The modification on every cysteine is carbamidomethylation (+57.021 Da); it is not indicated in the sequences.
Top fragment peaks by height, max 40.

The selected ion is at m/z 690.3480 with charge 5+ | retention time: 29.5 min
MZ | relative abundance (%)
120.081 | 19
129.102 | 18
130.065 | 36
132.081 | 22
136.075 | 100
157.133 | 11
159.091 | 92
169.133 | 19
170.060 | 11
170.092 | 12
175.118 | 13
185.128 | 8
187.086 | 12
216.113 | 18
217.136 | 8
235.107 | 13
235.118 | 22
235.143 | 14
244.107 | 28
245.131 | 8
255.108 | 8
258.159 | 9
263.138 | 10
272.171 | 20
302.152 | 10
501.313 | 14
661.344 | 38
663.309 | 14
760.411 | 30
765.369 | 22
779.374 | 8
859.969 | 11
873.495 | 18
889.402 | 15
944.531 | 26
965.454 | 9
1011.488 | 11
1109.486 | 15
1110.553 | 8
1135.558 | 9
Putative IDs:
- GTNFKDPEYGWVYATPHLGEAAVALVCTKPR, probability 0.90
Mods: only the fixed ones
Elemental formula: C157H235N41O45S
Monoisotopic mass: 3446.7081 Da
Precursor error: -1.3 ppm
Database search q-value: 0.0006
Stretches of unproven order: G1-D6, P7-E8, Y9-G10, W11-T15, P16-V23, T28-K29
Assignments: 120.081 is immonium F, 136.075 is immonium Y, 157.133 is internal AL-CO, 159.091 is immonium W, 175.118 is y1+, 185.128 is internal AL, 216.113 is internal GW-CO, 235.107 is internal YA, 235.118 is internal PH, 235.143 is internal VY-CO, 244.107 is internal GW, 255.108 is b3-H2O+, 263.138 is internal VY, 272.171 is y2+, 501.313 is y4+, 661.344 is y5+, 663.309 is b6+, 760.411 is y6+, 859.969 is y16++, 873.495 is y7+, 889.402 is b8+, 944.531 is y8+, 1109.486 is b10+

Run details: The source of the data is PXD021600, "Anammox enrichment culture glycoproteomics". The study's record names Candidatus Kuenenia stuttgartensis and Candidatus Brocadia sapporoensis. Sample conditions: material: enrichment culture biomass. Proteins were digested with trypsin. Instrument: Q Exactive (fragmentation by HCD).